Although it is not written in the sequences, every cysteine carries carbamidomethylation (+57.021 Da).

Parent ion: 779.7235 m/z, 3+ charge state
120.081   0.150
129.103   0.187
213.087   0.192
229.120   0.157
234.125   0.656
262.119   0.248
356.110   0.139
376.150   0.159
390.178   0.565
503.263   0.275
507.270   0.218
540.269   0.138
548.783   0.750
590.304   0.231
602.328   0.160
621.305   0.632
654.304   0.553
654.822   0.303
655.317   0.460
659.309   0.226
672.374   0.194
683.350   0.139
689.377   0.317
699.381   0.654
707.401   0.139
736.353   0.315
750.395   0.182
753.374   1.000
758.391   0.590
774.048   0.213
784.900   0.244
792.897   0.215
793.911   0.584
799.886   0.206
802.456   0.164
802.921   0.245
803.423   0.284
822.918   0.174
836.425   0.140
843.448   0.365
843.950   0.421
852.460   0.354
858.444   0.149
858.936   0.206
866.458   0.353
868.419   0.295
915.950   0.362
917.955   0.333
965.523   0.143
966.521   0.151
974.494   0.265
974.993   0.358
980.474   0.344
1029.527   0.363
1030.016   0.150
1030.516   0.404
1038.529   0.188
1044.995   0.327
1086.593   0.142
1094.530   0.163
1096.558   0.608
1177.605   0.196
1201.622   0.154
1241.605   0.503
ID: NFQIVHKNDPDYIVM[+15.9949]QFGR (confident)
PTMs: oxidation on M15 | Chemical formula: C105H157N29O30S | Monoisotopic mass: 2336.1372 Da | Mass error: +4.9 ppm | Intensity explained: 65% | Neutral mass: 2336.149 Da
Ion assignments: {"753.374": "y6", "548.783": "b9++", "234.125": "a2", "621.305": "y10++", "1096.558": "b9", "758.391": "precursor-CH4SO+++", "390.178": "b3", "654.304": "y5", "1241.605": "y10", "1029.527": "y8", "915.950": "b15++", "974.993": "y16++ iso1", "866.458": "y7", "917.955": "y15++", "1044.995": "b17-NH3++", "689.377": "y6-CH4SO", "736.353": "b12++", "654.822": "b11++", "868.419": "y14++", "503.263": "b4", "974.494": "y16++", "262.119": "b2", "590.304": "y5-CH4SO", "507.270": "y4", "792.897": "b13++", "774.048": "precursor-NH3+++", "799.886": "y13++", "1177.605": "y10-CH4SO", "213.087": "DP internal", "1038.529": "y17++", "802.456": "y7-CH4SO", "602.328": "b5", "376.150": "PDY internal", "966.521": "y8-CH4SO iso1", "120.081": "immonium F", "1030.016": "y17-NH3++", "965.523": "y8-CH4SO", "540.269": "b9-NH3++"}

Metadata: The sample was obtained from Homo sapiens. Proteins were cut into peptides with trypsin. Which fragmentation method? HCD.